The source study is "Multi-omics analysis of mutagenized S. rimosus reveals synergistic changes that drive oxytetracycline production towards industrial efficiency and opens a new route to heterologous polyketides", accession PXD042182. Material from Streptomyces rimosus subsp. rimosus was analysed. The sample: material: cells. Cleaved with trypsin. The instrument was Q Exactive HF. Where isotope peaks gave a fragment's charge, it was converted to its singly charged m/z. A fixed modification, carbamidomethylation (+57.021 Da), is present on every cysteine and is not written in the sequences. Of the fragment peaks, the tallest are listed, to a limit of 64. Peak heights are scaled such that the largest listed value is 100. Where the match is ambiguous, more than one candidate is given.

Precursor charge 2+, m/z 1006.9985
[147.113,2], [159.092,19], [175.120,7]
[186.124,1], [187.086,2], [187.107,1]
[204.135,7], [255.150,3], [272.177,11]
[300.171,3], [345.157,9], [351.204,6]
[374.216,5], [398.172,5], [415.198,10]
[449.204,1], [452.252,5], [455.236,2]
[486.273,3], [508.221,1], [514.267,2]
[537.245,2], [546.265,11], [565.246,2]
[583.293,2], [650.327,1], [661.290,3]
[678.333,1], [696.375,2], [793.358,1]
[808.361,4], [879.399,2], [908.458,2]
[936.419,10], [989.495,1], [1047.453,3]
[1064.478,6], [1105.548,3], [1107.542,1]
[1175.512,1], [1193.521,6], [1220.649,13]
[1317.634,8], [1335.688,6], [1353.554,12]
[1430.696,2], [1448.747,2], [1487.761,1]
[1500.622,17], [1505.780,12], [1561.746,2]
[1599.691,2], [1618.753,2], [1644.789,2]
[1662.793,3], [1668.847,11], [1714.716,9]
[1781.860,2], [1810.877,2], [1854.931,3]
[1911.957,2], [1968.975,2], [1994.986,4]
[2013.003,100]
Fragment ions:
y1 +K: 147.113
y2 +G: 204.135
y3 +F: 351.204
y4 +T: 452.252
y5 +M: 583.293
y6 +L: 696.375
y8 +PD: 908.458
y11 +GVR: 1220.649
y12 +D: 1335.688
y13 +I: 1448.747
y14 +G: 1505.780
y15 +Y: 1668.847
y16 +W: 1854.931
y17 +G: 1911.957
b3 +TGW: 345.157
b4 +Y: 508.221
b5 +G: 565.246
b6 +I: 678.333
b7 +D: 793.358
b10 +GVR: 1105.548
b12 +PD: 1317.634
b13 +L: 1430.696
b14 +M: 1561.746
b15 +T: 1662.793
y2-H2O: 186.124
y2-NH3: 187.107
y14-H2O: 1487.761
b15-H2O: 1644.789
a5: 537.245
p: 2013.003
int(YGID): 449.204
immonium W: 159.092
Top hit: TGWYGIDGVRPDLMTFGK, 0.99
Mods: none; Elemental formula: C92H137N23O26S; Precursor mass error: -0.1 ppm; Explained intensity: 60%; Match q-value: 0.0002; Stretches of unproven order: G8-R10, P11-D12